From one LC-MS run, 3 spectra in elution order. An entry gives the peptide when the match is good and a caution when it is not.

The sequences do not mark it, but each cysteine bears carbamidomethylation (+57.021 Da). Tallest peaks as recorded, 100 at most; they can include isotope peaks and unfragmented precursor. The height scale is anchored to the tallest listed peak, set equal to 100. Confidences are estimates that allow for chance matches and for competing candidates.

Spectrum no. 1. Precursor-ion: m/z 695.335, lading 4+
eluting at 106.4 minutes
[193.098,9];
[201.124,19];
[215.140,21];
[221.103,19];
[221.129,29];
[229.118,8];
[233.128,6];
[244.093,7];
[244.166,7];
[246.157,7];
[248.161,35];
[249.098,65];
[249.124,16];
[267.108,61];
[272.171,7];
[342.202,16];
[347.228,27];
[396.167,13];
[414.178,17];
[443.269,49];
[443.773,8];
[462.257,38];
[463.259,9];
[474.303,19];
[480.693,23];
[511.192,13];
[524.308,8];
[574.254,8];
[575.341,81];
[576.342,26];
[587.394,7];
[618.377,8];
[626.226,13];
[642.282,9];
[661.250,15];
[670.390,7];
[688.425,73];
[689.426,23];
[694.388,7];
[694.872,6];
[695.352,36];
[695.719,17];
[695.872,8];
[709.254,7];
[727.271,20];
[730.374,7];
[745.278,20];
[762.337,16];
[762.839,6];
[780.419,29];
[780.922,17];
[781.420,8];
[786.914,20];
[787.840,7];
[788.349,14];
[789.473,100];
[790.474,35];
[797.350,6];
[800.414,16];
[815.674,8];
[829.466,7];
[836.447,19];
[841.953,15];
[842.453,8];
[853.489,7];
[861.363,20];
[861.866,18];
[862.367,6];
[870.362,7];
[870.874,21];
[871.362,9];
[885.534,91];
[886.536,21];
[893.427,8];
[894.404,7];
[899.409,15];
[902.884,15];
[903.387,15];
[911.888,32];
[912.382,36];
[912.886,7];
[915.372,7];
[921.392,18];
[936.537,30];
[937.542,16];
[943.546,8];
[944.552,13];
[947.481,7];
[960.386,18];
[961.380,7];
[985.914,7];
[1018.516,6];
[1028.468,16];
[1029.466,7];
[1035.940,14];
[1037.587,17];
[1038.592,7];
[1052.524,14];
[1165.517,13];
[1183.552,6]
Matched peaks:
m/z 201.124: internal VT
m/z 215.140: internal TI
m/z 221.129: internal TF-CO
m/z 229.118: internal LD
m/z 248.161: y2
m/z 249.098: b2-H2O
m/z 249.124: internal TF
m/z 267.108: b2
m/z 342.202: internal LLD
m/z 347.228: y3
m/z 396.167: b3-H2O
m/z 414.178: b3
m/z 462.257: y4
m/z 463.259: y4 M+1
m/z 511.192: b4-H2O
m/z 574.254: b10-H2O²⁺
m/z 575.341: y5
m/z 576.342: y5 M+1
m/z 626.226: b5-H2O
m/z 688.425: y6
m/z 689.426: y6 M+1
m/z 727.271: b6-H2O
m/z 745.278: b6
m/z 762.337: b13²⁺
m/z 762.839: b13²⁺ M+1
m/z 789.473: y7
m/z 790.474: y7 M+1
m/z 861.363: b15-H2O²⁺
m/z 861.866: b15-H2O²⁺ M+1
m/z 862.367: b15-H2O²⁺ M+2
m/z 870.362: b15²⁺
m/z 911.888: b16-H2O²⁺
m/z 912.382: b16-H2O²⁺ M+1
m/z 912.886: b16-H2O²⁺ M+2
m/z 915.372: b8
m/z 936.537: y8
m/z 937.542: y8 M+1
m/z 1028.468: b9
m/z 1029.466: b9 M+1
m/z 1035.940: b18-H2O²⁺
m/z 1037.587: y9
m/z 1038.592: y9 M+1
m/z 1165.517: b10
Best candidate: EHFDDTIGIHPTCSETFTLLDVTK via the M+2 peak
Probability correct: 0.99

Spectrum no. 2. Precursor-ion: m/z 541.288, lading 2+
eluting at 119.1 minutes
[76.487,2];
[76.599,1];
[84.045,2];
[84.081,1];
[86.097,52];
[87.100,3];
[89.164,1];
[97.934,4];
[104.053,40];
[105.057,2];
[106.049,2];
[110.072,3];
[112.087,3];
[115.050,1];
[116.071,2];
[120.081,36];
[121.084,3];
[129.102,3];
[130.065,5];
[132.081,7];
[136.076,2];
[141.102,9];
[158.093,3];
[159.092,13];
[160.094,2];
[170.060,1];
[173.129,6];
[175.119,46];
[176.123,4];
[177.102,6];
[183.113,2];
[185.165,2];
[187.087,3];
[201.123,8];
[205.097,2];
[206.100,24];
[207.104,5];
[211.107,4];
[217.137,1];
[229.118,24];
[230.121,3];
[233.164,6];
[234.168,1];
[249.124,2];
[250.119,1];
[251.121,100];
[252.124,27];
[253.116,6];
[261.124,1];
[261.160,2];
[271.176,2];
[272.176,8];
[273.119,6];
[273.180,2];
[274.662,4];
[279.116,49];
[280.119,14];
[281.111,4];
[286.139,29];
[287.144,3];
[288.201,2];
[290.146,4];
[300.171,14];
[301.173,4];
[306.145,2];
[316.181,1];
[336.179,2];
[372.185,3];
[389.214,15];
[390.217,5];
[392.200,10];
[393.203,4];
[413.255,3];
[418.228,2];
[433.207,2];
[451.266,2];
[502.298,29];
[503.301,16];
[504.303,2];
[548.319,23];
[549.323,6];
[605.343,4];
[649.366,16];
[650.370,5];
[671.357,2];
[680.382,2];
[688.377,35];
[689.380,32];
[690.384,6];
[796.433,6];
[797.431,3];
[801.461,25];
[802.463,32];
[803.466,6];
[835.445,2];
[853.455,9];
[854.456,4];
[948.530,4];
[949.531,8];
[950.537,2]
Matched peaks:
m/z 86.097: imm(L/I)
m/z 87.100: imm(L/I) M+1
m/z 112.087: imm(R-NH3)
m/z 120.081: imm(F)
m/z 121.084: imm(F) M+1
m/z 136.076: imm(Y)
m/z 158.093: y1-NH3
m/z 175.119: y1
m/z 176.123: y1 M+1
m/z 201.123: a2
m/z 211.107: b2-H2O
m/z 229.118: b2
m/z 230.121: b2 M+1
m/z 271.176: y2-NH3
m/z 274.662: y4²⁺
m/z 286.139: b3
m/z 287.144: b3 M+1
m/z 288.201: y2
m/z 306.145: internal GFT
m/z 316.181: y5-H2O²⁺
m/z 418.228: y7-H2O²⁺
m/z 433.207: b4
m/z 451.266: y3
m/z 548.319: y4
m/z 549.323: y4 M+1
m/z 649.366: y5
m/z 650.370: y5 M+1
m/z 796.433: y6
m/z 797.431: y6 M+1
m/z 835.445: y7-H2O
m/z 853.455: y7
m/z 854.456: y7 M+1
m/z 948.530: y8-H2O
Best candidate: (+27.99)-SLGFTPYLR
Probability correct: 0.75
Competing matches: S(+27.99)LGFTPYLR (confidence 0.15)
The fragments leave the site open.

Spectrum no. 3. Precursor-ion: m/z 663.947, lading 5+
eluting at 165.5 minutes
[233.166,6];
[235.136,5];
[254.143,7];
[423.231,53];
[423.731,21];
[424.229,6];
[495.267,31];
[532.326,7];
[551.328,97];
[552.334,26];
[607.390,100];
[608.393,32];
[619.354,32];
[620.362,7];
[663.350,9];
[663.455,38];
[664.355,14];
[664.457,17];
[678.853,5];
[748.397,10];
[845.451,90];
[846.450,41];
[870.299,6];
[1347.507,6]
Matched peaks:
m/z 423.231: b8²⁺
m/z 423.731: b8²⁺ M+1
m/z 424.229: internal KASH
m/z 551.328: y5
m/z 552.334: y5 M+1
m/z 845.451: b8
m/z 846.450: b8 M+1
Best candidate: QDKVLGFGAPAIHHLDKASHDSPIDIFSAVK via the M+2 peak
Probability correct: 0.45

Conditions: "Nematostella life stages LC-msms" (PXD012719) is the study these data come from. The specimen is from Nematostella vectensis. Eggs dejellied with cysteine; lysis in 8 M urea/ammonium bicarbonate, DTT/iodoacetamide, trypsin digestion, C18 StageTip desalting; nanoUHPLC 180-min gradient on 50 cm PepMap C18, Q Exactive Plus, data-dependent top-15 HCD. Cleavage enzyme: trypsin. The peptide ions were fragmented by HCD.